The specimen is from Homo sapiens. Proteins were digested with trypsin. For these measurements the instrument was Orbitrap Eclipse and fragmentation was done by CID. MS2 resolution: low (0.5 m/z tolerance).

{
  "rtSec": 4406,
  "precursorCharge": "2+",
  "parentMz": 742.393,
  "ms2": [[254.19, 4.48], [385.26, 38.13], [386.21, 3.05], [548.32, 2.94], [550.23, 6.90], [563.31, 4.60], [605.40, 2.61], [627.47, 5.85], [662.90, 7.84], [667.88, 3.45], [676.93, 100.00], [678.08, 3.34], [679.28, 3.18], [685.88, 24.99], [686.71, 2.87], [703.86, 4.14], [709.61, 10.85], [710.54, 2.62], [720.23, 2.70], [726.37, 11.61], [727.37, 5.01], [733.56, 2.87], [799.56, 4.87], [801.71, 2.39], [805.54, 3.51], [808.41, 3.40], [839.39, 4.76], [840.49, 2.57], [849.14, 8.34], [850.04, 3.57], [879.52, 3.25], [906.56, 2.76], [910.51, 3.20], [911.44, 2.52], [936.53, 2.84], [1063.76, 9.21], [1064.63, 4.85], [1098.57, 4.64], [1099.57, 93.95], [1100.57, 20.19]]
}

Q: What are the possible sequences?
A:
#1 (tmtpro)-C(cam)TIEAGYPGVL - 99%

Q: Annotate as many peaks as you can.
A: 385.26 is y4, 605.40 is y6, 805.54 is y8, 808.41 is b4, 879.52 is b5, 936.53 is b6, 1099.57 is b7, 733.56 is p-H2O++, 386.21 is y4 13C, 1100.57 is b7 13C

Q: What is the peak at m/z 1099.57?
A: The annotation at m/z 1099.57 is b7, which stands for the first 7 residues (CTIEAGY), charge 1+.

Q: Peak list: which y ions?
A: y4, y6 and y8.

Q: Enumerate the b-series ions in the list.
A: b4, b5, b6 and b7.